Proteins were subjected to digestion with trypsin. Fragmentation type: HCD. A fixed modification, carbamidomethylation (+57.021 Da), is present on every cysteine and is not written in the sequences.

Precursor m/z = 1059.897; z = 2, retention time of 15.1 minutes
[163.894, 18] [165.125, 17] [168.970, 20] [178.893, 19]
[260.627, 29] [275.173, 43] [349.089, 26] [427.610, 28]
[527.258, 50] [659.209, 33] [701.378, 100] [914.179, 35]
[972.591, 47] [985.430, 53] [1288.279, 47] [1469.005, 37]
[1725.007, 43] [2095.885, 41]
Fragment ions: 275.17 y2; 527.26 y4; 985.43 y8
Leading candidate: ADNDSEDEEEDDVEHDQK (prob. 0.60) or other (prob. 0.40)
Precursor neutral mass: 2117.779 Da